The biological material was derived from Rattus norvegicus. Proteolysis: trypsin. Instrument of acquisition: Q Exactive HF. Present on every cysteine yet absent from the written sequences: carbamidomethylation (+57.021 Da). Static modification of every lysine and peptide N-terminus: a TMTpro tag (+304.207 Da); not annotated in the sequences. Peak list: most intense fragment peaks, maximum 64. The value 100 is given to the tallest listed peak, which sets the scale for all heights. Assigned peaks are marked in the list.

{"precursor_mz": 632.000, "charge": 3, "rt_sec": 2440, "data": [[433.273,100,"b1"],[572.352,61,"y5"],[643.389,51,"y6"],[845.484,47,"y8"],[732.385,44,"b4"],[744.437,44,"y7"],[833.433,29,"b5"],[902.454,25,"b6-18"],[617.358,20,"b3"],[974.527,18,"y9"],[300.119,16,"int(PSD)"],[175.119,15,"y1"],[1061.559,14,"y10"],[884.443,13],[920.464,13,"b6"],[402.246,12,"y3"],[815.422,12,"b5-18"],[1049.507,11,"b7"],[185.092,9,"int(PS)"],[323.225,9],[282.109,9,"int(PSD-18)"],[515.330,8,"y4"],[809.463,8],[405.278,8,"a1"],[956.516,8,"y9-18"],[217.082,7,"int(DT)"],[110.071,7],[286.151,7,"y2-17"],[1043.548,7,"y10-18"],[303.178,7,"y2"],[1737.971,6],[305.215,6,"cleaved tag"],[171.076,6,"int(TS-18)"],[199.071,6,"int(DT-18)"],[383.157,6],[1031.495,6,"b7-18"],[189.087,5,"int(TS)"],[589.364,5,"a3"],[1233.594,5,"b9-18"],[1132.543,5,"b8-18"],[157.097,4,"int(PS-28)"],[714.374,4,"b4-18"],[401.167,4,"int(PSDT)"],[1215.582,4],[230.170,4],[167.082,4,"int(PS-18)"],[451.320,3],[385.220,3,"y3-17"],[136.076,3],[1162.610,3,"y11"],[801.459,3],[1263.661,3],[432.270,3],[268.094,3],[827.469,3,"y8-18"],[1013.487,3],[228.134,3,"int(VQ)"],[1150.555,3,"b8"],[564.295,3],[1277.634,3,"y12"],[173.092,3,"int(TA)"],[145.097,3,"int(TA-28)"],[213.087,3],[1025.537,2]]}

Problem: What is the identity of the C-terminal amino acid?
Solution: Arginine, R.

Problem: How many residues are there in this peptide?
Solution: The peptide is 15 residues long.

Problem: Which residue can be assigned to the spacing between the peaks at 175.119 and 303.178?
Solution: Gap of 128.059 observed, consistent with residue mass 128.059 for glutamine (Q).

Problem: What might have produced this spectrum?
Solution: QPSDTSETTAGLVQR, 99%

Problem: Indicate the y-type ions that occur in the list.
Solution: y1, y2, y3, y4, y5, y6, y7, y8, y9, y10, y11 and y12.

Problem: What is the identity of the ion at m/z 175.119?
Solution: The ion at m/z 175.119 is y1, corresponding to the last residue (R), charge 1+.